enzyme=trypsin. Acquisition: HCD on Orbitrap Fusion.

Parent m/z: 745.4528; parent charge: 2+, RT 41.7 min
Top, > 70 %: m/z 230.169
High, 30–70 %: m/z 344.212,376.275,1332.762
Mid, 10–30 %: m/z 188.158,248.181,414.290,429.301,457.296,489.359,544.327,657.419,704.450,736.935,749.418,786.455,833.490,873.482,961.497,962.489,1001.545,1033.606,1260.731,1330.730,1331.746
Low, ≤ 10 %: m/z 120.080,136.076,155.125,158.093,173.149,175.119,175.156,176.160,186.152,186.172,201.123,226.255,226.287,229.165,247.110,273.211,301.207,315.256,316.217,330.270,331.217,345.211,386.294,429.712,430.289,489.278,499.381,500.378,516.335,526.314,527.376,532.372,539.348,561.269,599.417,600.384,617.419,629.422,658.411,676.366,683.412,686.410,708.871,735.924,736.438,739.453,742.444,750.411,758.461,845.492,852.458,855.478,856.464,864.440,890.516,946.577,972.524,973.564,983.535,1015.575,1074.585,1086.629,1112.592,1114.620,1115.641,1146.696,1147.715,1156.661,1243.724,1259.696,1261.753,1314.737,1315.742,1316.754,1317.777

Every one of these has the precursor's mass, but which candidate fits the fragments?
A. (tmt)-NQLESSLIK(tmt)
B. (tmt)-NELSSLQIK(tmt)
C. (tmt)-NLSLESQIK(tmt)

Selected: C, (tmt)-NLSLESQIK(tmt). Looking at matched b and y ions, we get 6 for A, 8 for B and 16 for C.

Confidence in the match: 99%
Peak labels:
- 376.275: y1 +K(tmt)
- 489.359: y2 +I
- 617.419: y3 +Q
- 704.450: y4 +S
- 833.490: y5 +E
- 946.577: y6 +L
- 1033.606: y7 +S
- 1146.696: y8 +L
- 344.212: b1 +(tmt)-N
- 457.296: b2 +L
- 544.327: b3 +S
- 657.419: b4 +L
- 786.455: b5 +E
- 873.482: b6 +S
- 1001.545: b7 +Q
- 1114.620: b8 +I
- 600.384: y3-NH3
- 526.314: b3-H2O
- 855.478: b6-H2O
- 856.464: b6-NH3
- 983.535: b7-H2O
- 316.217: a1
- 429.301: a2
- 516.335: a3
- 758.461: a5
- 845.492: a6
- 1086.629: a8
- 736.438: parent-H2O++
- 736.935: parent-NH3++
- 201.123: int(LS)
- 230.169: whole tag